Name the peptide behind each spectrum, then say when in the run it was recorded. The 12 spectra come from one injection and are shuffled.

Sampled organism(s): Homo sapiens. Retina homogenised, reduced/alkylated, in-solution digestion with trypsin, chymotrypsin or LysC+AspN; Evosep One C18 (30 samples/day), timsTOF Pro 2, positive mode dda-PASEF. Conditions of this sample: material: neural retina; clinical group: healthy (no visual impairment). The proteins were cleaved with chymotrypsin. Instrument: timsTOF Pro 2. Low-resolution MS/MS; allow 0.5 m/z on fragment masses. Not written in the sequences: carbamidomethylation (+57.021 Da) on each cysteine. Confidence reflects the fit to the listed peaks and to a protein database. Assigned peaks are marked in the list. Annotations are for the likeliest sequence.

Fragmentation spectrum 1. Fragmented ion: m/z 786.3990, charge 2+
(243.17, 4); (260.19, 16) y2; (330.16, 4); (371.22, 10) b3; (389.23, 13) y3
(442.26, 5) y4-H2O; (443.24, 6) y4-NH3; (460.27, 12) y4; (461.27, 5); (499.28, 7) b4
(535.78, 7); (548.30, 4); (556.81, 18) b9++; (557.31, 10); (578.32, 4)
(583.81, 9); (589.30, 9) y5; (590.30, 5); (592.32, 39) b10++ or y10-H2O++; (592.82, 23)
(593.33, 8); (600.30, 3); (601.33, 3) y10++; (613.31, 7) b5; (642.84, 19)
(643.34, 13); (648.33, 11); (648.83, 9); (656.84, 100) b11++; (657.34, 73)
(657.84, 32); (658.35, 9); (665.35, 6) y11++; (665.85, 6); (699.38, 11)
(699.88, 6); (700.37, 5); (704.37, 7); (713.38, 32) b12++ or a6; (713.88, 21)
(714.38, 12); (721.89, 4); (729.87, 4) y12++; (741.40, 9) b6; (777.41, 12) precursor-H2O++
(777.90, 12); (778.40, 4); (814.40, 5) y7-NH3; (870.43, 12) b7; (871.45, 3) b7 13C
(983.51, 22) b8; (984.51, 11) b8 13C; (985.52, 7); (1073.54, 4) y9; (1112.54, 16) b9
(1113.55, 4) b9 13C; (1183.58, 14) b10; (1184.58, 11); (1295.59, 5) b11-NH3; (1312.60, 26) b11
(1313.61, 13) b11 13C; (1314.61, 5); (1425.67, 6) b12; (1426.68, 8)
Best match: LEQQNKEIEAEIQ (secure)
Elution time: 18.6 minutes

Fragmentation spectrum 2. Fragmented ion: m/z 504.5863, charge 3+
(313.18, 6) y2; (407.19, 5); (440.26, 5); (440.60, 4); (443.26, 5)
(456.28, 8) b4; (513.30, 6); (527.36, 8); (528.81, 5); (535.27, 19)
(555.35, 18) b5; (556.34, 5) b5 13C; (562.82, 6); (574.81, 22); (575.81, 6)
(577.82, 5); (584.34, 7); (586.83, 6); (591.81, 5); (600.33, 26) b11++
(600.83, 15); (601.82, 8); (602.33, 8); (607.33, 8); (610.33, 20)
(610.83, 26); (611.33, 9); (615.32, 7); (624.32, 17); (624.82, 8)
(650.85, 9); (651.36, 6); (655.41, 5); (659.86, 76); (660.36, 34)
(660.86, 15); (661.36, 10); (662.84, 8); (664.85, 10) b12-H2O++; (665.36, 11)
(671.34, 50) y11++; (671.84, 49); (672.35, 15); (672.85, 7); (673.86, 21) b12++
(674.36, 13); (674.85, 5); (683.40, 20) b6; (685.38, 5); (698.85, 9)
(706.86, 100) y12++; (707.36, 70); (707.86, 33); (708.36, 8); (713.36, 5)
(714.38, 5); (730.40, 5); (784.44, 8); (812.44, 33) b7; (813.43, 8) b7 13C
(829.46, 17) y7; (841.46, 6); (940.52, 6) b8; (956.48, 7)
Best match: VAERVQEKDSGFF (secure)
Elution time: 20.0 minutes

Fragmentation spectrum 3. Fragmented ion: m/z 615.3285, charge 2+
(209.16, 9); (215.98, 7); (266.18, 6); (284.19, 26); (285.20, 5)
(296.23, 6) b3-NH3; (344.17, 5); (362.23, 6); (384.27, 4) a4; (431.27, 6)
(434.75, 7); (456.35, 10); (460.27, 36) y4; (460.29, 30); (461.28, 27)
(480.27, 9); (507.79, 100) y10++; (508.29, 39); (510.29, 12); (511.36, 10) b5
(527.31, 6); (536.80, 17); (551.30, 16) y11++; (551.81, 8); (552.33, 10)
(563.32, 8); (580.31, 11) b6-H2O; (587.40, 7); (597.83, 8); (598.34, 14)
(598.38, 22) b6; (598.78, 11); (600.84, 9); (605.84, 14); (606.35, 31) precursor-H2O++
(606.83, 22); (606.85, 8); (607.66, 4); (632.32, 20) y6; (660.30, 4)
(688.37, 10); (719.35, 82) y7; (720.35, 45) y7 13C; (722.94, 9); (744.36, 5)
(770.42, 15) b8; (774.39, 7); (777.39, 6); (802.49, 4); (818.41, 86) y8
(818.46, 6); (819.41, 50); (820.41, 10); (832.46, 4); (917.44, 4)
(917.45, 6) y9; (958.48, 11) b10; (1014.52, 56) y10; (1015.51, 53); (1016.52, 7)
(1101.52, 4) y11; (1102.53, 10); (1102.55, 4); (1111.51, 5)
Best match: KSPVVSGDTSPR (secure)
Elution time: 8.4 minutes

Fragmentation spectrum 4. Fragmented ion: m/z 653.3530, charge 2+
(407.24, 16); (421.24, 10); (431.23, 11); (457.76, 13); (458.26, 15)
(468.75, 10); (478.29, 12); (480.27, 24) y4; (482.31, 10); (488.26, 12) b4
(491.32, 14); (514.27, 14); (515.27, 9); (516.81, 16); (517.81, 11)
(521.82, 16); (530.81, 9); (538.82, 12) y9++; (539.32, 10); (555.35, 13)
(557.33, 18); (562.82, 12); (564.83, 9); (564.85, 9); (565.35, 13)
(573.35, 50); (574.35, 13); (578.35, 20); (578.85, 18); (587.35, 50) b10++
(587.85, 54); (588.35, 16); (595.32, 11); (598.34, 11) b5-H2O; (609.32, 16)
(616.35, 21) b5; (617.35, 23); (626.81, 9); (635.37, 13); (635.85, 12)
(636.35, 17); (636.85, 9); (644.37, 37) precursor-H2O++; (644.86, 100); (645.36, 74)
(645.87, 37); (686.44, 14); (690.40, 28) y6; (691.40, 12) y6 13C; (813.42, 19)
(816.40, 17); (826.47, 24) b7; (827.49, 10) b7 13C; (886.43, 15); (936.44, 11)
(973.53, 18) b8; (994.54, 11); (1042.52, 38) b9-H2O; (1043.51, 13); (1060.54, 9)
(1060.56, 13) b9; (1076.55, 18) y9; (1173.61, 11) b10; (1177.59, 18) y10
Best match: KTEEKPIFSLN (secure)
Elution time: 22.7 minutes

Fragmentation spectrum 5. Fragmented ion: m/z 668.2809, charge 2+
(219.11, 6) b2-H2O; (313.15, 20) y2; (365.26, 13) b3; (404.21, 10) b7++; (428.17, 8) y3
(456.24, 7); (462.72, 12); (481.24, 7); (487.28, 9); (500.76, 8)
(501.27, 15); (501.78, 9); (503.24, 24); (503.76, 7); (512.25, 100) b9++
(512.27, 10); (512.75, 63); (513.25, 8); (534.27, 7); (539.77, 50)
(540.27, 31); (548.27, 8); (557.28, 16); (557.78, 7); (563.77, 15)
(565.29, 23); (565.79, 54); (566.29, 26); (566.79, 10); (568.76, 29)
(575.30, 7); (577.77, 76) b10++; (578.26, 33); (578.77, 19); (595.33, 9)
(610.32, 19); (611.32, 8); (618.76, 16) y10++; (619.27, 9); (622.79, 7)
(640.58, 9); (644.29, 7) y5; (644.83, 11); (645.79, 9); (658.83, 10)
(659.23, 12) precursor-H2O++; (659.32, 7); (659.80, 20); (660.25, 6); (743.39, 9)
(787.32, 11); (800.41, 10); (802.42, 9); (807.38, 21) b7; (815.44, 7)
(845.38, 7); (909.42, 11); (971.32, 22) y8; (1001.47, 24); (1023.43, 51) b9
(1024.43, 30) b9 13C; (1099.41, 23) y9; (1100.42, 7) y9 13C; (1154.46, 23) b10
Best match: VHKPDDDTDMY (secure)
Elution time: 12.2 minutes

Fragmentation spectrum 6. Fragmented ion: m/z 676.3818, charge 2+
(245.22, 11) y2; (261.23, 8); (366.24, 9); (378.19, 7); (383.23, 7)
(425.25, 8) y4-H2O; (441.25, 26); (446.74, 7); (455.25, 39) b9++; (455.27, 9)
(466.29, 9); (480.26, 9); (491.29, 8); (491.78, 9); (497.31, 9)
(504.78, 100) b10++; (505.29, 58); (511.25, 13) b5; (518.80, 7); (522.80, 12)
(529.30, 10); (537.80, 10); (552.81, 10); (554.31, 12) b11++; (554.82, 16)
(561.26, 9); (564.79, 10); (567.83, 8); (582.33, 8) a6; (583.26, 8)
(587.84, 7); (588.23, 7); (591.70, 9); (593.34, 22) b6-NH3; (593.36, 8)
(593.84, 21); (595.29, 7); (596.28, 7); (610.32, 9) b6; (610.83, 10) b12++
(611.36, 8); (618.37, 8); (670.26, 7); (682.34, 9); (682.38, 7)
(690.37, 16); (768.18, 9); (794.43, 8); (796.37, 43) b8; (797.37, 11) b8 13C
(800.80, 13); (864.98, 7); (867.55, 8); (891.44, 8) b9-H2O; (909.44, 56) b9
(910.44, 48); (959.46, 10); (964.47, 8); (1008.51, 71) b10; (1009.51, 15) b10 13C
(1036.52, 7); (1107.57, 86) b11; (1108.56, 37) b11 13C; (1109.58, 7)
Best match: TTGHNVADLVVIL (secure)
Elution time: 38.8 minutes

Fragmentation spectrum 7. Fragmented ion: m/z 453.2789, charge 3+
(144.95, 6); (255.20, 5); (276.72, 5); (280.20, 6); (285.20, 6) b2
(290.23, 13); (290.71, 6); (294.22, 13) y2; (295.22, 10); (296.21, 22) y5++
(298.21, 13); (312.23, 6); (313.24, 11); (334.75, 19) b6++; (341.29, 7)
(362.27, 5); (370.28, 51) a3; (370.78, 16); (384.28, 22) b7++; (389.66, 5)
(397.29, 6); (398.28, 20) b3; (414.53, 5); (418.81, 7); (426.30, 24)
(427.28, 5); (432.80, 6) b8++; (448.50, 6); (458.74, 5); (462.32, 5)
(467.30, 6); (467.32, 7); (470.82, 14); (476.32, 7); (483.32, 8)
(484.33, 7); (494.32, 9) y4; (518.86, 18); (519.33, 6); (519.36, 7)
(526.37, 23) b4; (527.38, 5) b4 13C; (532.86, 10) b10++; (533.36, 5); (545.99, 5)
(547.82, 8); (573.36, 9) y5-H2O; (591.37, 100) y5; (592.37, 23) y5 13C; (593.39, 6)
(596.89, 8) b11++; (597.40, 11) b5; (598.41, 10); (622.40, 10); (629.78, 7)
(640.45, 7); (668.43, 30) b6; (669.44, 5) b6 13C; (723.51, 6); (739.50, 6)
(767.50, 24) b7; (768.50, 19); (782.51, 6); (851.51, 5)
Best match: QRIKAAVPSIKF (secure)
Elution time: 22.6 minutes

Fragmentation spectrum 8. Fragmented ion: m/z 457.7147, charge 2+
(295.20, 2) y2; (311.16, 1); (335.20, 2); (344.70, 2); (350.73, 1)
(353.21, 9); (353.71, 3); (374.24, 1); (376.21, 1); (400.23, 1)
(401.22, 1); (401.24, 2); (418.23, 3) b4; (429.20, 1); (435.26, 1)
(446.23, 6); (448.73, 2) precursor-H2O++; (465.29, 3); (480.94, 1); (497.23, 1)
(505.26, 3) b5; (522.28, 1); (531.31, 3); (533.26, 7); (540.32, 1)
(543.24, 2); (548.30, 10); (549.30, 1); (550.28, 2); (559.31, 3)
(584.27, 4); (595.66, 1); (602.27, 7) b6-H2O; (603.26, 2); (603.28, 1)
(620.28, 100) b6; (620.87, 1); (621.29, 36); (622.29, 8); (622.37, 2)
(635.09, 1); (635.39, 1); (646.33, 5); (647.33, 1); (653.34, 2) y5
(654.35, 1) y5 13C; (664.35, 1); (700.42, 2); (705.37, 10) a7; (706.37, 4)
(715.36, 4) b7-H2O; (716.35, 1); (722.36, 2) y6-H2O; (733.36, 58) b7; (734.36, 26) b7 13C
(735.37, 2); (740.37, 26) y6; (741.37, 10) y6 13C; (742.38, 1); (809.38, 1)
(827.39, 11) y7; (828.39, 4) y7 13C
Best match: SSSRSDLY (secure)
Elution time: 11.8 minutes

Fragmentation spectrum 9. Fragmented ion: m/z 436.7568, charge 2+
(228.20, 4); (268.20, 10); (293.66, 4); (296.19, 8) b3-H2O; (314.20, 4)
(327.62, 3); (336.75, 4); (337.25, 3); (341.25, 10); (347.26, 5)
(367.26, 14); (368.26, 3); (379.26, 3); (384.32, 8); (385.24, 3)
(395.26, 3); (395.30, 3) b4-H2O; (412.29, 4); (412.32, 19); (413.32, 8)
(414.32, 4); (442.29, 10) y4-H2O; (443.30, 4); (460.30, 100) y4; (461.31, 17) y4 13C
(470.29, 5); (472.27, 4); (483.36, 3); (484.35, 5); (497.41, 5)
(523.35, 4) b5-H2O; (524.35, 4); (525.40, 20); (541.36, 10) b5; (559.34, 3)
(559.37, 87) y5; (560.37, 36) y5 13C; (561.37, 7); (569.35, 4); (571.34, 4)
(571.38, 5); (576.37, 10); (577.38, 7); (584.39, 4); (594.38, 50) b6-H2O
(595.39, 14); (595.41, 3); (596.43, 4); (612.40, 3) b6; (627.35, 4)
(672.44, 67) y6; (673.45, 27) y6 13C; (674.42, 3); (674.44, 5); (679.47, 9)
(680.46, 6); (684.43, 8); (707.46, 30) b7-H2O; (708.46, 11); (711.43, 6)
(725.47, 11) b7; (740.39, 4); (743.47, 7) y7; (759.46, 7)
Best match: EALVKALE (secure)
Elution time: 22.1 minutes

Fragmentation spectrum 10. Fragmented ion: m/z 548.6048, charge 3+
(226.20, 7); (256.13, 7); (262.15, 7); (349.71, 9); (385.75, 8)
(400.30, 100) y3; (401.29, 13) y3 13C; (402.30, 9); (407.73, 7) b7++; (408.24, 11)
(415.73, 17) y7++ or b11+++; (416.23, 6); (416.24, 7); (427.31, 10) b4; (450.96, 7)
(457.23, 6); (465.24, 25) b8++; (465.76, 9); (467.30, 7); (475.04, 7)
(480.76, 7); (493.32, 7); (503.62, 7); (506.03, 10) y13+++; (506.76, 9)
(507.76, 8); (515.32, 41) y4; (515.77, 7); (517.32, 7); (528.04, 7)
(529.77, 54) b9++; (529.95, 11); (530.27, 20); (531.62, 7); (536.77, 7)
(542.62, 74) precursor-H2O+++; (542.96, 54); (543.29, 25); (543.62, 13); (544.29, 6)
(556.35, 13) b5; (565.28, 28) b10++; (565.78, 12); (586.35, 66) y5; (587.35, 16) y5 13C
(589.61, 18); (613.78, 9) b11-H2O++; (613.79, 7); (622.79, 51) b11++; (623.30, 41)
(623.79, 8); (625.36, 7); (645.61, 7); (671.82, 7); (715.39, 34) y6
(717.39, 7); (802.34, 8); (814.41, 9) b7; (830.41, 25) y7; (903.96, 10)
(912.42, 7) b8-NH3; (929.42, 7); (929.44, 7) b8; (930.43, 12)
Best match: KRAAEEEDEADPKR (secure)
Elution time: 5.3 minutes

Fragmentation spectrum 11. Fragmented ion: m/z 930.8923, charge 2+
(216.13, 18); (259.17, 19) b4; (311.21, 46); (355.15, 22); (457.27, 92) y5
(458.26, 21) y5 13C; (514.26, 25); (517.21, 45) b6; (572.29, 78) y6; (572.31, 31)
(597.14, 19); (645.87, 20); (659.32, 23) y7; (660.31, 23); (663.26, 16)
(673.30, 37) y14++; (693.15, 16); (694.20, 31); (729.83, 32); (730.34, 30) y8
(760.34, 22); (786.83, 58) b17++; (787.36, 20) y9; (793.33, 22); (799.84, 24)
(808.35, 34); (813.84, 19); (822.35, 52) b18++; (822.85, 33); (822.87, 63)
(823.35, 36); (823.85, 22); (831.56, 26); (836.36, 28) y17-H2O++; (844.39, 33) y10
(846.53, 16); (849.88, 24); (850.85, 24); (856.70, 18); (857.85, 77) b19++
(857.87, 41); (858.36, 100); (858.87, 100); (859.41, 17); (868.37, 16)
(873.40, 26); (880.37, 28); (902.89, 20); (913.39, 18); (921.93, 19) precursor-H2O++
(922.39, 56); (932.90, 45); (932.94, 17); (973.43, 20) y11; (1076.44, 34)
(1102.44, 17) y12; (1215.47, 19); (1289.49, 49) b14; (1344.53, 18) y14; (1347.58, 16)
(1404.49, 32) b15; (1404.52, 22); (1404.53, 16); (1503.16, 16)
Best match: GGGSEENKEEGGASDPAAAQ (secure)
Elution time: 8.5 minutes

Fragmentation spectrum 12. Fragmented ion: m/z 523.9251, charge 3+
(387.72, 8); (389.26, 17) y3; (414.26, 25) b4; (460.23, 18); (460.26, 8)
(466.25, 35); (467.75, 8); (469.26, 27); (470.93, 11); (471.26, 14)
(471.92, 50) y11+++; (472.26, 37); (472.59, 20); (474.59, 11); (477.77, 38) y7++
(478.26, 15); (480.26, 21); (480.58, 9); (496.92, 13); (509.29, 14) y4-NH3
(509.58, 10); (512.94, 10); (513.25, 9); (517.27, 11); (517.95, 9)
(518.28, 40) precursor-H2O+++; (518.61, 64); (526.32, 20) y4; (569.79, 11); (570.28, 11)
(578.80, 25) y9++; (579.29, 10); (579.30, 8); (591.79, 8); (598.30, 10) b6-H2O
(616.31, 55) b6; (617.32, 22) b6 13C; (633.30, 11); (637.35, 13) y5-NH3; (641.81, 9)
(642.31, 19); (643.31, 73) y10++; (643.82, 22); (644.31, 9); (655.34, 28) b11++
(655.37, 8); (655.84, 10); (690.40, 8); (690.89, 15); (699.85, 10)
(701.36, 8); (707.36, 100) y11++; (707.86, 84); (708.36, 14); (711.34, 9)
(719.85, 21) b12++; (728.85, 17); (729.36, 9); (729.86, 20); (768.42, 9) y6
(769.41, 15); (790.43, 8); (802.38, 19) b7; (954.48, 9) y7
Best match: GVKESDWNQHKEL (secure)
Elution time: 13.2 minutes